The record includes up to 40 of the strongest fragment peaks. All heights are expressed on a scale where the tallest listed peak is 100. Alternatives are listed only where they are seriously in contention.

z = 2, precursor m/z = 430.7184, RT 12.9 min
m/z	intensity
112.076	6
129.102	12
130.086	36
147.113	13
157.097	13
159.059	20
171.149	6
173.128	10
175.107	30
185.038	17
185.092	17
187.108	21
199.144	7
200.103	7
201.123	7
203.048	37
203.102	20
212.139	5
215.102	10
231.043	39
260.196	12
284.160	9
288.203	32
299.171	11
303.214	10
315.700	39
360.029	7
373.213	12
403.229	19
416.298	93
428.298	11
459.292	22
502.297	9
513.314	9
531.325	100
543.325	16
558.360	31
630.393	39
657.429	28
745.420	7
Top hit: C(pyrocam)SVDIRK
Confidence in the match: 0.75
Measured neutral mass: 859.422 Da
Ions assigned: 147.113 = y1; 303.214 = y2; 416.298 = y3; 531.325 = y4; 630.393 = y5; 315.700 = y5^2; 231.043 = b2; 129.102 = y1-H2O; 130.086 = y1-NH3; 513.314 = y4-H2O; 203.048 = a2; 187.108 = internal-SV; 215.102 = internal-VD

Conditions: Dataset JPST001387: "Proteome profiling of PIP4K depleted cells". Sample source (organism): Homo sapiens. Experimental condition: strain: U2OS; material: cells. Digestion protease: trypsin. Acquisition instrument: Q Exactive.